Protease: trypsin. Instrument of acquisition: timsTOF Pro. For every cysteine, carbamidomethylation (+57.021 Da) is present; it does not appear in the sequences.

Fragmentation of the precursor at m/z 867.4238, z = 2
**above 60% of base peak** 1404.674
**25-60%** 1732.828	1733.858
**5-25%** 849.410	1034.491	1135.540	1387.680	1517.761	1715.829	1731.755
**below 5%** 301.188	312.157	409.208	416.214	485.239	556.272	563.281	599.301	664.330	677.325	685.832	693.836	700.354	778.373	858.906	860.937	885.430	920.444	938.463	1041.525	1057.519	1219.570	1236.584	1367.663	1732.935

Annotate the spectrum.
301.188 → y3
312.157 → b3-H2O
409.208 → b4-H2O
416.214 → y4
556.272 → internal PATTNA
563.281 → y5
599.301 → b6
677.325 → y6
693.836 → y14-H2O++
700.354 → b7
778.373 → y7
849.410 → y8
858.906 → precursor-NH3++
885.430 → b9
920.444 → y9
938.463 → b10-H2O
1034.491 → y10
1057.519 → b11
1135.540 → y11
1219.570 → y12-NH3
1236.584 → y12
1404.674 → y14
1517.761 → y15

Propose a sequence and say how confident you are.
{"ESLPATTNAATNFDGPK": "confident, 99%"}

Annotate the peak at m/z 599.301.
The annotation at m/z 599.301 is b6, which stands for the first 6 residues (ESLPAT), charge 1+.

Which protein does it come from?
Zmp:0000000846 (GSONMT00062358001, A0A060XDH3, Oncorhynchus mykiss), residues 671 to 687 (other genes whose proteins hold it: 1).

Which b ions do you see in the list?
b6, b7, b9 and b11.

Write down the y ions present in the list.
y3, y4, y5, y6, y7, y8, y9, y10, y11, y12, y14 and y15.